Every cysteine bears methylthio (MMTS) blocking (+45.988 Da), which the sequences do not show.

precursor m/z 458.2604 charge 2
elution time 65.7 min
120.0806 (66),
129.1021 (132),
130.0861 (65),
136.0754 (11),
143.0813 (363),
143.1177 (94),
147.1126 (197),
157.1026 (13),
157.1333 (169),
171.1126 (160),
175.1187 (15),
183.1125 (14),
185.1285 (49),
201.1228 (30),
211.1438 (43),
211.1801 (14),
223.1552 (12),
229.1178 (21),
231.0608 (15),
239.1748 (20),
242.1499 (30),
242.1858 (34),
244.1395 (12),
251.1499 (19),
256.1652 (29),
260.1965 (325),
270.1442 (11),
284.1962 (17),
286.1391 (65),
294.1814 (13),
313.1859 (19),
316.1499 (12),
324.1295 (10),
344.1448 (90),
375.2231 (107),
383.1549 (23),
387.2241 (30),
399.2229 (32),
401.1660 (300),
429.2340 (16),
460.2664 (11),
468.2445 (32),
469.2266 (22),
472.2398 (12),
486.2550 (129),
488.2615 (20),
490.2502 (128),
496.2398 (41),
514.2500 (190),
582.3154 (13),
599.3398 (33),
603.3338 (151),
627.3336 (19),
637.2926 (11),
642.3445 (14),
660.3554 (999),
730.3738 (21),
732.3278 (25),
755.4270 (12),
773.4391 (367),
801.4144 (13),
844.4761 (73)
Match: AALGLDDIK
Match confidence: 0.99
Mass error: -1.1 ppm
Intensity explained: 82%
Bonds covered: 8 of 8
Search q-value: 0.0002
Organism: Marchantia polymorpha
Precursor neutral mass: 914.506 Da
Order taken from the database: none
Fragment ions: 147.1126 [y1+], 260.1965 [y2+], 375.2231 [y3+], 490.2502 [y4+], 603.3338 [y5+], 660.3554 [y6+], 773.4391 [y7+], 387.2241 [y7++], 844.4761 [y8+], 143.0813 [b2+], 256.1652 [b3+], 313.1859 [b4+], 129.1021 [y1-H2O+], 130.0861 [y1-NH3+], 242.1858 [y2-H2O+], 472.2398 [y4-H2O+], 642.3445 [y6-H2O+], 755.4270 [y7-H2O+], 143.1177 [internal-LG-CO], 157.1333 [internal-AL-CO], 171.1126 [internal-LG], 185.1285 [internal-AL], 201.1228 [internal-LD-CO], 229.1178 [internal-LD], 231.0608 [internal-DD], 242.1499 [internal-ALG], 284.1962 [internal-LGL], 286.1391 [internal-GLD], 344.1448 [internal-LDD], 399.2229 [internal-LGLD], 401.1660 [internal-GLDD]

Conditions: Sample from Marchantia polymorpha. Proteins were cut into peptides with trypsin. The peptide ions were fragmented by HCD; the mass spectrometer was Orbitrap Exploris 480.